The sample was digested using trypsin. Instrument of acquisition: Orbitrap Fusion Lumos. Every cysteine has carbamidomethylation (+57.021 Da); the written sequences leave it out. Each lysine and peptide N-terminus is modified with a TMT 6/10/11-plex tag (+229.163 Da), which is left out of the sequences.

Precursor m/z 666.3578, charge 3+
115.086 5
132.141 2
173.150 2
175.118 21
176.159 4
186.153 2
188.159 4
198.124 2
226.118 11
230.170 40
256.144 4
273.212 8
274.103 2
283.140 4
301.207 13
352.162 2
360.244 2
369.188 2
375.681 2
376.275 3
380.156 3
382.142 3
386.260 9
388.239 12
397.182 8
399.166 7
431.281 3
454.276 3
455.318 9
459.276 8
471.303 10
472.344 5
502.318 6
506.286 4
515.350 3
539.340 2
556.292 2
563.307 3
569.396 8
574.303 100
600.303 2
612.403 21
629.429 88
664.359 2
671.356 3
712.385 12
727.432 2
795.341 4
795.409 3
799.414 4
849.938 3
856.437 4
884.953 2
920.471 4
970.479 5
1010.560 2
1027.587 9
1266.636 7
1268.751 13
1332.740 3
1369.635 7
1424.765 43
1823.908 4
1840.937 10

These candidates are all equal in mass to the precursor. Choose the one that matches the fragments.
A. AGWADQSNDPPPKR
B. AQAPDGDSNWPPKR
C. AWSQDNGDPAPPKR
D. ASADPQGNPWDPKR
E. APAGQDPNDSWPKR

The answer is D. In terms of matched b and y ions, the counts are 3 for A, 4 for B, 4 for C, 12 for D and 3 for E.

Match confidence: near certain, 99%
Labelled peaks:
y(1)	175.118
internal PQ-CO	198.124
internal PQ	226.118
tag ion	230.170
a(1)	273.212
internal SAD	274.103
internal PQG	283.140
b(1)	301.207
a(2)	360.244
b(2)	388.239
internal PQGN	397.182
internal PWD	399.166
a(3)	431.281
internal PK	455.318
b(3)	459.276
y(2)-NH3	515.350
b(4)-H2O	556.292
b(4)	574.303
y(3)-NH3	612.403
y(3)	629.429
b(5)	671.356
y(10)++	712.385
y(4)-NH3	727.432
b(6)	799.414
b(7)	856.437
b(8)	970.479
y(6)-NH3	1010.560
y(6)	1027.587